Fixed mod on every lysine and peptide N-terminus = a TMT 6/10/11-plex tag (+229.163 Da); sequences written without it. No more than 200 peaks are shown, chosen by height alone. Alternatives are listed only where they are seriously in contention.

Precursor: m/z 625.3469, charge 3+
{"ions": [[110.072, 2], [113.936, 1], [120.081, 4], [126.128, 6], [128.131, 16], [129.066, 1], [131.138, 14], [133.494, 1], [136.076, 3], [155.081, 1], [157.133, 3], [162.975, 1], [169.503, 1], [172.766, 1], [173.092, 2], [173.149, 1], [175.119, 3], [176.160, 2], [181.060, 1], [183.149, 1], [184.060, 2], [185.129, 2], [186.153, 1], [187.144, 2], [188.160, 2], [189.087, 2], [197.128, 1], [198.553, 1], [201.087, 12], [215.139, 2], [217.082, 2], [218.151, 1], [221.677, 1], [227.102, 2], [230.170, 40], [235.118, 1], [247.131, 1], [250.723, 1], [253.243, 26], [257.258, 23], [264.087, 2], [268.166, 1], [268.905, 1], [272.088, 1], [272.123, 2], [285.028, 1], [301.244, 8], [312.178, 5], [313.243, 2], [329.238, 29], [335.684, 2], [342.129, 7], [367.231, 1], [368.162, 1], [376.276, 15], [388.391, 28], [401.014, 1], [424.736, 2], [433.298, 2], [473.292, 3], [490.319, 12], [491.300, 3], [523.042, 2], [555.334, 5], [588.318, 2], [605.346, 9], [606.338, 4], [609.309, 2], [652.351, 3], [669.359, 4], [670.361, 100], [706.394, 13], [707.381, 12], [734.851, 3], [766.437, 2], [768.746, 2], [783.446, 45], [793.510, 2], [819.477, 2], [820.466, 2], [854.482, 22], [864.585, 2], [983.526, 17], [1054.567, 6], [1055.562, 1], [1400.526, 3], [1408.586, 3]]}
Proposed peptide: VPEDLAEAITDNK selected as M+1
ID confidence: 0.85
Other possibilities: none of these [0.15]
Modifications: only the fixed ones | Chemical formula: C76[13C]8H139N17[15N]2O28 | Explained intensity: 70% | Protein's organism: Pisum sativum
Annotated peaks:
126.128: tag reporter
128.131: tag reporter
131.138: tag reporter
157.133: int(LA-CO)
173.092: int(AE-CO)
185.129: int(LA)
187.144: int(IT-CO)
189.087: int(TD-CO)
197.128: int(IT-H2O)
201.087: int(AE)
215.139: int(IT)
217.082: int(TD)
227.102: int(PE)
230.170: cleaved tag
272.123: int(AEA)
301.244: a1+
329.238: b1+
342.129: int(PED)
376.276: y1+
473.292: y2-NH3+
490.319: y2+
555.334: b3+
588.318: y3-NH3+
605.346: y3+
652.351: b4-H2O+
670.361: b4+
706.394: y4+
783.446: b5+
819.477: y5+
854.482: b6+
983.526: b7+
1054.567: b8+
1055.562: b8+ isotope

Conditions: Organism of origin: Lathyrus oleraceus subsp. oleraceus. Sample details: material: seed protein isolate. The sample was digested using trypsin. Source instrument: Q Exactive.